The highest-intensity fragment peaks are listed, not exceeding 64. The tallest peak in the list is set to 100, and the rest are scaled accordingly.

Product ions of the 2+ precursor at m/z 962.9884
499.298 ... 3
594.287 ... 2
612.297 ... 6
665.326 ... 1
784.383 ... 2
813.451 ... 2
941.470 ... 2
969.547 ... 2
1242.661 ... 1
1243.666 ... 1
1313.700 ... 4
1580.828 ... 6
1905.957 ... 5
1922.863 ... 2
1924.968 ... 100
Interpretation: GESAPAVATGDGVK[Carbamidomethyl]EPLNR
Estimated probability: 40%
Fragment assignments:
y4: 499.30
b7-H2O: 594.29
b7: 612.30
b8-H2O: 665.33
b9: 784.38
y6: 813.45
y8: 969.55
y11: 1242.66
y11 isotope: 1243.67
y12: 1313.70
y15: 1580.83
parent: 1924.97

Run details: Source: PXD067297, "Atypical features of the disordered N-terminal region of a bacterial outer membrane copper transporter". The sample was obtained from Caulobacter vibrioides NA1000. Sample details: strain: NA1000; medium: PYE. Digest: trypsin. Source instrument: timsTOF Pro.